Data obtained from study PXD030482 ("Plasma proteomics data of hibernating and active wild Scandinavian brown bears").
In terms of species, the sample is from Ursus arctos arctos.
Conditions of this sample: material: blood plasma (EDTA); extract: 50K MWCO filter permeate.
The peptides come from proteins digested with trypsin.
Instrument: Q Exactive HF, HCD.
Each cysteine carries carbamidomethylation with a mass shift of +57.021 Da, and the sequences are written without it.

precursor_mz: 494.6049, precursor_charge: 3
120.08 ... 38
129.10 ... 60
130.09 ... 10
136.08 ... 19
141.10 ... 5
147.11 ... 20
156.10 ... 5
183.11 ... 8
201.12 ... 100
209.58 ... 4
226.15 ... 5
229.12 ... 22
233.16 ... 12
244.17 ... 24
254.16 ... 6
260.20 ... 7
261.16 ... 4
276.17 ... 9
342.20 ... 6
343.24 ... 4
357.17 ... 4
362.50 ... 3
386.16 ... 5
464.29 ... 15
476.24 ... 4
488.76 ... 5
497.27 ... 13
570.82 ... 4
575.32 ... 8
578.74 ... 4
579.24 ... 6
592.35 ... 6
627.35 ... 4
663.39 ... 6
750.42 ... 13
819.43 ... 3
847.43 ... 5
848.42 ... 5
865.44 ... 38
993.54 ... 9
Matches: {"DLLFKDSAQGFLK": 0.99}
PTMs: none | Theoretical neutral mass: 1480.7926 Da | Mass error: +0.2 ppm | Backbone bonds with an ion: 9 of 12 | Measured neutral mass: 1480.793 Da
Annotation: imm. F = 120.08; y1-H2O = 129.10; y1-NH3 = 130.09; y1 = 147.11; a2 = 201.12; b2 = 229.12; LF-CO internal = 233.16; y2 = 260.20; LF internal = 261.16; FK internal = 276.17; b3 = 342.20; y4 = 464.29; y9-NH3^2+ = 488.76; y9^2+ = 497.27; y5-NH3 = 575.32; y11^2+ = 627.35; y7 = 750.42; b7 = 819.43; y8-H2O = 847.43; y8-NH3 = 848.42; y8 = 865.44; y9 = 993.54